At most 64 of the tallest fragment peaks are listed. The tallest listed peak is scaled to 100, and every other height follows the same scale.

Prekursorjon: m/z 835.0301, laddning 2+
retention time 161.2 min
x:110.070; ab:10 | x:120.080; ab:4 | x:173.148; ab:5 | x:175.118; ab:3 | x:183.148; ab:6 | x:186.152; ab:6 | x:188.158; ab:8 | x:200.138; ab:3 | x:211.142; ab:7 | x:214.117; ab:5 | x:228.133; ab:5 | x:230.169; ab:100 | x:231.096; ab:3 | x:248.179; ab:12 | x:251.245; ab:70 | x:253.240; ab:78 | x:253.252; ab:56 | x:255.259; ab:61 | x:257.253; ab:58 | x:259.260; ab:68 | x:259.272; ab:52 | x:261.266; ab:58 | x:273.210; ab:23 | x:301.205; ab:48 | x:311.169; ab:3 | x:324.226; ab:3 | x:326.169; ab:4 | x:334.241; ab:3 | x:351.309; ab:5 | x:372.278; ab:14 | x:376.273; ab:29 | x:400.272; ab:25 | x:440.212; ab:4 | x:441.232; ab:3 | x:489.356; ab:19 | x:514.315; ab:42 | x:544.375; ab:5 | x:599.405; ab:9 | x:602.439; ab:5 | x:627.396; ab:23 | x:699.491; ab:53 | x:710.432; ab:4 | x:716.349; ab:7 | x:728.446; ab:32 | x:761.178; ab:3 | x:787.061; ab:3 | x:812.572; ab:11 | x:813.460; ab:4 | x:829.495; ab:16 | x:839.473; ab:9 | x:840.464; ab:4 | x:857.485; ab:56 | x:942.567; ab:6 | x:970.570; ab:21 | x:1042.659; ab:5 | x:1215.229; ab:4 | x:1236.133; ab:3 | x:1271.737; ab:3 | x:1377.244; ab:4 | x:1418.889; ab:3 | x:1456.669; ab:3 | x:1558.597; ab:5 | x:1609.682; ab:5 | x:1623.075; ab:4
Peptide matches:
  (tmt)-AVNLTELPLLK(tmt) [confident, 99%]
Elemental formula: C72[13C]8H139N15[15N]2O20
Error: -8.1 ppm
Backbone bonds with an ion: 10 of 10
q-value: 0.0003
Source protein: Uncharacterized protein (MGAL_10B042898, A0A8B6G341)
Position in protein: 189-199
Protein's organism: Mytilus galloprovincialis
Stretches of unproven order: none
Annotation:
x:110.070; ab:10; assignment:? | x:120.080; ab:4; assignment:? | x:173.148; ab:5; assignment:? | x:175.118; ab:3; assignment:? | x:183.148; ab:6; assignment:? | x:186.152; ab:6; assignment:? | x:188.158; ab:8; assignment:? | x:200.138; ab:3; assignment:? | x:211.142; ab:7; assignment:? | x:214.117; ab:5; assignment:? | x:228.133; ab:5; assignment:? | x:230.169; ab:100; assignment:cleaved tag | x:231.096; ab:3; assignment:? | x:248.179; ab:12; assignment:? | x:251.245; ab:70; assignment:? | x:253.240; ab:78; assignment:? | x:253.252; ab:56; assignment:? | x:255.259; ab:61; assignment:? | x:257.253; ab:58; assignment:? | x:259.260; ab:68; assignment:? | x:259.272; ab:52; assignment:? | x:261.266; ab:58; assignment:? | x:273.210; ab:23; assignment:a1 | x:301.205; ab:48; assignment:b1 | x:311.169; ab:3; assignment:? | x:324.226; ab:3; assignment:internal LPL | x:326.169; ab:4; assignment:? | x:334.241; ab:3; assignment:? | x:351.309; ab:5; assignment:? | x:372.278; ab:14; assignment:a2 | x:376.273; ab:29; assignment:y1 | x:400.272; ab:25; assignment:b2 | x:440.212; ab:4; assignment:? | x:441.232; ab:3; assignment:internal TELP | x:489.356; ab:19; assignment:y2 | x:514.315; ab:42; assignment:b3 | x:544.375; ab:5; assignment:? | x:599.405; ab:9; assignment:a4 | x:602.439; ab:5; assignment:y3 | x:627.396; ab:23; assignment:b4 | x:699.491; ab:53; assignment:y4 | x:710.432; ab:4; assignment:b5-H2O | x:716.349; ab:7; assignment:? | x:728.446; ab:32; assignment:b5 | x:761.178; ab:3; assignment:? | x:787.061; ab:3; assignment:? | x:812.572; ab:11; assignment:y5 | x:813.460; ab:4; assignment:? | x:829.495; ab:16; assignment:a6 | x:839.473; ab:9; assignment:b6-H2O | x:840.464; ab:4; assignment:b6-NH3 | x:857.485; ab:56; assignment:b6 | x:942.567; ab:6; assignment:? | x:970.570; ab:21; assignment:b7 | x:1042.659; ab:5; assignment:y7 | x:1215.229; ab:4; assignment:? | x:1236.133; ab:3; assignment:? | x:1271.737; ab:3; assignment:? | x:1377.244; ab:4; assignment:? | x:1418.889; ab:3; assignment:? | x:1456.669; ab:3; assignment:? | x:1558.597; ab:5; assignment:? | x:1609.682; ab:5; assignment:? | x:1623.075; ab:4; assignment:?

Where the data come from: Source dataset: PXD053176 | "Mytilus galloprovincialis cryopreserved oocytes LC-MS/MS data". Sample organism: Mytilus galloprovincialis. Conditions of this sample: material: oocytes; multiplexed conditions: seawater control, DMSO 1.5 M, ethylene glycol 1.5 M, each cryoprotectant with flash freezing or monitored slow freezing; fraction: 7. Peptides were generated by digestion with trypsin. Instrument for these spectra: LTQ Orbitrap Elite.